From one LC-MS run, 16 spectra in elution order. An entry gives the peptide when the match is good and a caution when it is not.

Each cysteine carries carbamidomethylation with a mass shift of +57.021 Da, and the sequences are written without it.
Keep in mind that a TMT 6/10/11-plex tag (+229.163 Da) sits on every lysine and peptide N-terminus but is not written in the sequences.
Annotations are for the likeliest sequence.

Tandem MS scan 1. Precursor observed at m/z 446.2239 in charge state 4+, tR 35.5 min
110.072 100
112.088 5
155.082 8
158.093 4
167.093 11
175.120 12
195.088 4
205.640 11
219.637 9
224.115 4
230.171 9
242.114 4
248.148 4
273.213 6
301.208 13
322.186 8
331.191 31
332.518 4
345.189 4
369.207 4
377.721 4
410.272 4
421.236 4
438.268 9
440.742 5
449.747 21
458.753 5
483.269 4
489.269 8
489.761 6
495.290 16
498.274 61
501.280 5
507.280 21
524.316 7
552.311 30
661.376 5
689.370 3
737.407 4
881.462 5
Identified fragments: 175.120: y1; 301.208: b1; 438.268: b2; 219.637: b2(2+); 495.290: b3; 248.148: b3(2+); 552.311: b4; 689.370: b5; 345.189: b5(2+); 158.093: y1-17; 501.280: y5-98; 377.721: y7-98(2+); 421.236: y8-98(2+); 449.747: y9-98(2+); 498.274: y10-98(2+); 273.213: a1; 410.272: a2; 524.316: a4; 661.376: a5; 155.082: internal PG; 167.093: internal HG-28; 195.088: internal HG; 242.114: internal PGS; 110.072: H immonium; 112.088: R-17 immonium; 230.171: whole tag
Best match: AHGGHPGSPRGSLS(ph)R (prob. 55%); AHGGHPGSPRGS(ph)LSR (prob. 40%); AHGGHPGS(ph)PRGSLSR (prob. 5%)
Too few site-determining ions to place the modification firmly.
Species: Mus musculus

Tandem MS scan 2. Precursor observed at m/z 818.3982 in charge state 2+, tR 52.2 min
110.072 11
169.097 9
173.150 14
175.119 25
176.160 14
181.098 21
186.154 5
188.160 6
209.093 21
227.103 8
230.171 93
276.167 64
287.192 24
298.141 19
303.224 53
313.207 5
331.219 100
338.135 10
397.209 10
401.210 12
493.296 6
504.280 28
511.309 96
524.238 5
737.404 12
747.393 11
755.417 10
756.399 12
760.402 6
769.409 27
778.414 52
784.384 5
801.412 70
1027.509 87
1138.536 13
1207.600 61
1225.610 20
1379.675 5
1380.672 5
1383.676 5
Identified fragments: 175.119: y1; 276.167: y2; 504.280: y4; 801.412: y7; 401.210: y7(2+); 1027.509: y9; 331.219: b1; 784.384: y7-17; 1207.600: y11-98; 511.309: b3-98; 737.404: b5-98; 303.224: a1; 769.409: p-98(2+); 169.097: internal PA; 209.093: internal PE-18; 227.103: internal PE; 298.141: internal EPA; 397.209: internal PAEV; 524.238: internal PEPAE; 230.171: whole tag
Best match: TPT(ph)PEPAEVETR (prob. 95%)
Theoretical neutral mass: 1634.7756 Da | Intensity explained: 76% | Species: Mus musculus

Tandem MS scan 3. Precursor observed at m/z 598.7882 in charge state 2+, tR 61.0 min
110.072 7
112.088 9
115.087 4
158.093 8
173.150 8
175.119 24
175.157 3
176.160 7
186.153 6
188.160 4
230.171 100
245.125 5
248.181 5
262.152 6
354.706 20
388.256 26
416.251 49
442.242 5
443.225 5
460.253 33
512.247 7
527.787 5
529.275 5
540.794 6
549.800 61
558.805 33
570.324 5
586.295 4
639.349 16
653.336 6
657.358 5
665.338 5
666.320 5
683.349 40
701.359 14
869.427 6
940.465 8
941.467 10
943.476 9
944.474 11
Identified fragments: 175.119: y1; 262.152: y2; 460.253: y4; 416.251: b1; 570.324: b3; 158.093: y1-17; 245.125: y2-17; 442.242: y4-18; 443.225: y4-17; 529.275: y5-98; 586.295: y6-98; 683.349: y7-98; 639.349: b4-98; 388.256: a1; 549.800: p-98(2+); 112.088: R-17 immonium; 230.171: whole tag
Best match: WPGS(ph)PTSR (prob. 98%)
Theoretical neutral mass: 1195.5590 Da | Intensity explained: 67% | Species: Mus musculus

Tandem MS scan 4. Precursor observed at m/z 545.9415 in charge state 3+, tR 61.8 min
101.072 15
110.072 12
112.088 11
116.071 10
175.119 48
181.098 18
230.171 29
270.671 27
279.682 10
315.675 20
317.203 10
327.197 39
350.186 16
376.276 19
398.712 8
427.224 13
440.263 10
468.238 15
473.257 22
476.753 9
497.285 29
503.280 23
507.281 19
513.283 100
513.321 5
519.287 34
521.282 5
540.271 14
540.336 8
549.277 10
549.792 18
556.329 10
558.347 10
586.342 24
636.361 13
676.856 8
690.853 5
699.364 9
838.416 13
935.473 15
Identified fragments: 175.119: y1; 440.263: y4; 497.285: y5; 327.197: y6(2+); 476.753: y9(2+); 317.203: b1; 636.361: y6-17; 838.416: y8-17; 935.473: y9-17; 468.238: y9-17(2+); 473.257: b3-98; 586.342: b4-98; 521.282: b8-98(2+); 549.792: b9-98(2+); 513.283: p-98(3+); 540.271: p-17(3+); 112.088: R-17 immonium; 230.171: whole tag
Best match: SS(ph)SLPSDRGPPAR (prob. 55%); SSS(ph)LPSDRGPPAR (prob. 40%)
Too few site-determining ions to place the modification firmly.
Species: Mus musculus

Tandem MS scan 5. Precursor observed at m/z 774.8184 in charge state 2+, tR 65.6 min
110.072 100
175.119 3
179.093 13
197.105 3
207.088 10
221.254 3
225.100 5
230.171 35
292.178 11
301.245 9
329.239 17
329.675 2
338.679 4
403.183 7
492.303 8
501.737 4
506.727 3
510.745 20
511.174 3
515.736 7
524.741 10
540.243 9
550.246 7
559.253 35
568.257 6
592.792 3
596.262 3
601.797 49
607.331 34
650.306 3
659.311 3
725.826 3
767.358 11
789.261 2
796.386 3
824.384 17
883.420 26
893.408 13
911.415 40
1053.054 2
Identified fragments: 329.239: b1; 492.303: b2; 607.331: b3; 767.358: b4; 824.384: b5; 911.415: b6; 524.741: b7(2+); 568.257: b8(2+); 403.183: y4-98; 540.243: y5-98; 893.408: b6-18; 515.736: b7-18(2+); 559.253: b8-18(2+); 659.311: b10-98(2+); 301.245: a1; 796.386: a5; 883.420: a6; 725.826: p-98(2+); 197.105: internal SH-28; 207.088: internal SH-18; 225.100: internal SH; 110.072: H immonium; 230.171: whole tag
Best match: VYDCGSHSLS(ph)D (prob. 60%); VYDCGSHS(ph)LSD (prob. 40%)
Too few site-determining ions to place the modification firmly.
Species: Mus musculus

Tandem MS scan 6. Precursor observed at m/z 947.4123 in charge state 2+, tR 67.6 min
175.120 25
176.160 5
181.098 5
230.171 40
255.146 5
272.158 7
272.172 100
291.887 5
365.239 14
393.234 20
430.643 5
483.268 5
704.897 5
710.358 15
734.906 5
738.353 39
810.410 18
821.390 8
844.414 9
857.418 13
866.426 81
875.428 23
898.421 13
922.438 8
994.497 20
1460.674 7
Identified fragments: 175.120: y1; 272.172: y2; 393.234: b1; 738.353: b4; 255.146: y2-17; 483.268: y4-98; 810.410: y7-98; 821.390: b5-64; 922.438: b6-64; 365.239: a1; 710.358: a4; 898.421: p-98(2+); 230.171: whole tag
Best match: YTEDM(ox)TPTEQT(ph)PR (prob. 95%)
Theoretical neutral mass: 1892.8066 Da | Intensity explained: 62% | Species: Mus musculus

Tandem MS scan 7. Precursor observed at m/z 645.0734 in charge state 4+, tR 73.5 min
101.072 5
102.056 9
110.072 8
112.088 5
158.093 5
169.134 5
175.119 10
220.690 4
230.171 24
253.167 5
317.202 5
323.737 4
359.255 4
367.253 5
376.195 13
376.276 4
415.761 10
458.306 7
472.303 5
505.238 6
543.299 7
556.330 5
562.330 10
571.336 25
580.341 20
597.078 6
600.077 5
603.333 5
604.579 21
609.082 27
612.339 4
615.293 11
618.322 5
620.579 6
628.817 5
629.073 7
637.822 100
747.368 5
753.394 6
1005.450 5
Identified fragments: 175.119: y1; 376.195: y4; 505.238: y5; 618.322: y6; 747.368: y7; 1005.450: y9; 637.822: y11(2+); 158.093: y1-17; 628.817: y11-18(2+); 415.761: b4-98(2+); 472.303: b5-98(2+); 603.333: b7-98(2+); 620.579: p-98(4+); 629.073: p-64(4+); 102.056: E immonium; 112.088: R-17 immonium; 230.171: whole tag
Best match: KS(ph)SSLM(ox)DIREEELEGGSR (prob. 35%); KSSS(ph)LM(ox)DIREEELEGGSR (prob. 30%); KSS(ph)SLM(ox)DIREEELEGGSR (prob. 30%)
Too few site-determining ions to place the modification firmly.
Species: Mus musculus

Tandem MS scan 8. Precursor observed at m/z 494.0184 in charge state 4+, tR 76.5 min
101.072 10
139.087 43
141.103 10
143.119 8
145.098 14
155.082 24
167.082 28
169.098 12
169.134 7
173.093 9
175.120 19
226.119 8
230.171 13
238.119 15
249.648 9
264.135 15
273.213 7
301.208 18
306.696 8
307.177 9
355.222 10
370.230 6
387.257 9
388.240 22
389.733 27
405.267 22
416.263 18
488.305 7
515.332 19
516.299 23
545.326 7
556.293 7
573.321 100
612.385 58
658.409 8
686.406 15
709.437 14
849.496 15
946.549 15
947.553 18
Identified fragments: 175.120: y1; 416.263: y3; 515.332: y4; 612.385: y5; 306.696: y5(2+); 709.437: y6; 355.222: y6(2+); 301.208: b1; 388.240: b2; 516.299: b3; 573.321: b4; 686.406: b5; 389.733: y7-98(2+); 849.496: y8-98; 946.549: y9-98; 370.230: b2-18; 556.293: b4-17; 273.213: a1; 488.305: a3; 545.326: a4; 658.409: a5; 141.103: internal AP-28; 145.098: internal AT-28; 155.082: internal AT-18; 169.098: internal AP; 173.093: internal AT; 101.072: Q immonium; 230.171: whole tag; 947.553: y9-98 M+1
Best match: ASQGLATAPAS(ph)PPVLQR (prob. 99%)
Theoretical neutral mass: 1972.0346 Da | Intensity explained: 75% | Species: Mus musculus

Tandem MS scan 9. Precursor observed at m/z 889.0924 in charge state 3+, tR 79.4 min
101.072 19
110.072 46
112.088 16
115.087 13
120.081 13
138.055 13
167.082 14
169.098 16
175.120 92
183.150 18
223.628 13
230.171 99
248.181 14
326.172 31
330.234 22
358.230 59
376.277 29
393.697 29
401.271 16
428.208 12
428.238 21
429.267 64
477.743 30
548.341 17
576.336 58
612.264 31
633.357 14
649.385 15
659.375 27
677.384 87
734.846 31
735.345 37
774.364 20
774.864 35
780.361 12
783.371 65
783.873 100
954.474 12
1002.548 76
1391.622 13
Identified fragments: 175.120: y1; 223.628: y3(2+); 393.697: y7(2+); 358.230: b1; 429.267: b2; 576.336: b3; 677.384: b4; 1002.548: b7; 428.238: y3-18; 428.208: y8-98(2+); 954.474: y9-98; 477.743: y9-98(2+); 734.846: y15-98(2+); 783.371: y16-98(2+); 659.375: b4-18; 330.234: a1; 401.271: a2; 548.341: a3; 649.385: a4; 169.098: internal PA; 326.172: internal PID; 101.072: Q immonium; 112.088: R-17 immonium; 120.081: F immonium; 230.171: whole tag; 735.345: y15-98(2+) M+1; 783.873: y16-98(2+) M+1
Best match: QAFTPIDPPSGSADVS(ph)PAGDRDR (prob. 99%)
Theoretical neutral mass: 2664.2384 Da | Intensity explained: 80% | Species: Mus musculus

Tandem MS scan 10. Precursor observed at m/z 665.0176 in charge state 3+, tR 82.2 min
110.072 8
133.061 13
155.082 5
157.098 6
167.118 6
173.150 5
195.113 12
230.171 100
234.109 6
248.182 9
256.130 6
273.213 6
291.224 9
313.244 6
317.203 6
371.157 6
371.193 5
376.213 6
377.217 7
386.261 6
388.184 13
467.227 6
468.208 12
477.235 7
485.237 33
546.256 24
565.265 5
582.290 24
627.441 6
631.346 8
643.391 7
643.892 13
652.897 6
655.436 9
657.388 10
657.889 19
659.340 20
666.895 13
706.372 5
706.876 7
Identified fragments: 133.061: y1; 234.109: y2; 388.184: y4; 485.237: y5; 582.290: y6; 317.203: b1; 477.235: b2; 706.372: b8(2+); 371.157: y4-17; 467.227: y5-18; 468.208: y5-17; 565.265: y6-17; 666.895: y11-17(2+); 546.256: b3-98; 657.388: b8-98(2+); 659.340: p-17(3+); 155.082: internal PG; 167.118: internal PP-28; 195.113: internal PP; 256.130: internal PGT; 655.436: internal PSIK; 230.171: whole tag; 706.876: b8(2+) M+1
Best match: SCS(ph)IPSIKPPPGTN (prob. 90%); SCSIPS(ph)IKPPPGTN (prob. 10%)
Too few site-determining ions to place the modification firmly.
Theoretical neutral mass: 1992.0157 Da | Intensity explained: 73% | Species: Mus musculus

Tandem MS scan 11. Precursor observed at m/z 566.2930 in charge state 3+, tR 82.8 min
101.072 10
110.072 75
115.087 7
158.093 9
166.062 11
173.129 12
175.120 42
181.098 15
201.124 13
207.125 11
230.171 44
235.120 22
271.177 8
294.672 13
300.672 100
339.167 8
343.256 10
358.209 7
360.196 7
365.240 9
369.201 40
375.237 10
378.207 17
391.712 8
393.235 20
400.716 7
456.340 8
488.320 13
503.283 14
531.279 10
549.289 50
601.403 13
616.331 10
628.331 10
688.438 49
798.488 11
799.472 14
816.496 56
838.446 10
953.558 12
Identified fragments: 175.120: y1; 375.237: y3; 488.320: y4; 601.403: y5; 688.438: y6; 816.496: y7; 953.558: y8; 393.235: b1; 158.093: y1-17; 271.177: y2-17; 358.209: y3-17; 798.488: y7-18; 799.472: y7-17; 549.289: b3-98; 365.240: a1; 173.129: internal SL-28; 201.124: internal SL; 207.125: internal PH-28; 235.120: internal PH; 101.072: Q immonium; 110.072: H immonium; 230.171: whole tag
Best match: YSS(ph)PHQSLLSIR (prob. 75%); YS(ph)SPHQSLLSIR (prob. 25%)
Too few site-determining ions to place the modification firmly.
Species: Mus musculus

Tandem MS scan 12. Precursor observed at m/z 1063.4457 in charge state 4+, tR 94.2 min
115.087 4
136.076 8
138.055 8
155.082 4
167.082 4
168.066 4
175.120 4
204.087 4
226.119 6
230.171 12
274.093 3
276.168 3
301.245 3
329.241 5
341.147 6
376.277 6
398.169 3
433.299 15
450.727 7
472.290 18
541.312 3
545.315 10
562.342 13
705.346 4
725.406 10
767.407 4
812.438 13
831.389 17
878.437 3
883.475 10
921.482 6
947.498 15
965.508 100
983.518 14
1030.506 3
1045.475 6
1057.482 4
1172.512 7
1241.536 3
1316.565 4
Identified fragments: 376.277: y1; 433.299: y2; 562.342: y3; 725.406: y4; 812.438: y5; 883.475: y6; 1030.506: y7; 329.241: b1; 545.315: b3; 705.346: b4; 831.389: b6-98; 1057.482: b8-98; 1172.512: b9-98; 1316.565: b11-98; 301.245: a1; 341.147: internal PQD; 398.169: internal GPQD; 136.076: Y immonium; 230.171: whole tag
Best match: VTDCGS(ph)PEDSGPQDEPSYCNSEDSGQLM(ox)ASYEGK (prob. 90%)
Theoretical neutral mass: 4249.7329 Da | Intensity explained: 41% | Species: Mus musculus

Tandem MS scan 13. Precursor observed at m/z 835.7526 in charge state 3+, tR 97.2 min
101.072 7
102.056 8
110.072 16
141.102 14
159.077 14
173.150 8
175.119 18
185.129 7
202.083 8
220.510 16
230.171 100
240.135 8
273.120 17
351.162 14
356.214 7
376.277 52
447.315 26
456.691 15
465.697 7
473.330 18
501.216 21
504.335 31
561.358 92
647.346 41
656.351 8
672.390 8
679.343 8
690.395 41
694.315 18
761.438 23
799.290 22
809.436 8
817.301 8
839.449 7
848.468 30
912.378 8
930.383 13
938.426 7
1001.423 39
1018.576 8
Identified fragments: 376.277: y1; 447.315: y2; 504.335: y3; 561.358: y4; 690.395: y5; 761.438: y6; 848.468: y7; 1018.576: y9; 817.301: b5; 930.383: b6; 1001.423: b7; 672.390: y5-18; 356.214: b2-98; 799.290: b5-18; 912.378: b6-18; 159.077: internal TG; 185.129: internal LA; 202.083: internal SN; 273.120: internal SNA; 102.056: E immonium; 230.171: whole tag
Best match: GS(ph)M(ox)ESLALSNATGLSAEGGAK (prob. 99%)
Theoretical neutral mass: 2504.2235 Da | Intensity explained: 69% | Species: Mus musculus

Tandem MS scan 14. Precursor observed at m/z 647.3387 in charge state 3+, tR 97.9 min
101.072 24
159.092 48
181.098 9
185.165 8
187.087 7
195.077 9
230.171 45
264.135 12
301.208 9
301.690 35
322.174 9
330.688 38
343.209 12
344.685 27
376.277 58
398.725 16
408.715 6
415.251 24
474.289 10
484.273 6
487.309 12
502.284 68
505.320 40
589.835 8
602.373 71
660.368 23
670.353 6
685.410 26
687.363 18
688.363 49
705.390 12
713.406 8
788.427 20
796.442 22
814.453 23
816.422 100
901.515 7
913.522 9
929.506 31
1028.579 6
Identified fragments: 376.277: y1; 505.320: y2; 602.373: y3; 301.690: y3(2+); 301.208: b1; 415.251: b2; 502.284: b3; 688.363: b4; 816.422: b5; 929.506: b6; 1028.579: b7; 487.309: y2-18; 685.410: y4-98; 343.209: y4-98(2+); 814.453: y5-98; 913.522: y6-98; 484.273: b3-18; 670.353: b4-18; 474.289: a3; 660.368: a4; 788.427: a5; 901.515: a6; 101.072: Q immonium; 159.092: W immonium; 230.171: whole tag
Best match: ANSWQLVET(ph)PEK (prob. 99%)
Theoretical neutral mass: 1938.9858 Da | Intensity explained: 79% | Species: Mus musculus

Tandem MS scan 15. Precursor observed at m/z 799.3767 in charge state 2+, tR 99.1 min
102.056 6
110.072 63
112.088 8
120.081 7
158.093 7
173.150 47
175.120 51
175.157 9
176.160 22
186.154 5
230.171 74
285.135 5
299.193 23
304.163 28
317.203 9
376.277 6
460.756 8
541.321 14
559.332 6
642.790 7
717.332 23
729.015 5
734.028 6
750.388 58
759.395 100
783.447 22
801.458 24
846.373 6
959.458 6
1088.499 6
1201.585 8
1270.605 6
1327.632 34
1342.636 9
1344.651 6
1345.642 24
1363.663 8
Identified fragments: 175.120: y1; 304.163: y2; 717.332: y5; 846.373: y6; 959.458: y7; 1088.499: y8; 1201.585: y9; 158.093: y1-17; 541.321: b3-98; 783.447: b5-98; 460.756: b6-98(2+); 750.388: p-98(2+); 285.135: internal HF; 102.056: E immonium; 110.072: H immonium; 112.088: R-17 immonium; 120.081: F immonium; 230.171: whole tag
Best match: S(ph)IELEHFEER (prob. 99%)
Theoretical neutral mass: 1596.7388 Da | Intensity explained: 53% | Species: Mus musculus

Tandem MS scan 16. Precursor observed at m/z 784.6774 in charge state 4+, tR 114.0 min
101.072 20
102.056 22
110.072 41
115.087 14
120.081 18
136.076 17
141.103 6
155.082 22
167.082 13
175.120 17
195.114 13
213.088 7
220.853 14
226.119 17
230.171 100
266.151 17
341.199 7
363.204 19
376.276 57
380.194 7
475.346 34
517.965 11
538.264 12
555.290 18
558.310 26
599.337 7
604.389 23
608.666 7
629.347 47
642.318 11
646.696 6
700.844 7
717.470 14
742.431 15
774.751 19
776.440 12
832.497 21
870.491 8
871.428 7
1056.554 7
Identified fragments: 376.276: y1; 475.346: y2; 604.389: y3; 717.470: y4; 832.497: y5; 558.310: b3; 629.347: b4; 742.431: b5; 870.491: b6; 1056.554: b8; 608.666: b12(3+); 101.072: Q immonium; 102.056: E immonium; 110.072: H immonium; 230.171: whole tag
Best match: EQAALQEGHKLCLS(ph)TVDLEVK (prob. 65%); EQAALQEGHKLCLST(ph)VDLEVK (prob. 30%)
Too few site-determining ions to place the modification firmly.
Species: Mus musculus

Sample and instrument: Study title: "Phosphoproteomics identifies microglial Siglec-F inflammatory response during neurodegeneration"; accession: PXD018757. Organism(s): Mus musculus. Sample conditions: method: TMT labelled, phosphopeptide enrichment, LC-MS/MS. The protein sample was treated with trypsin for digestion. Fragmentation | HCD.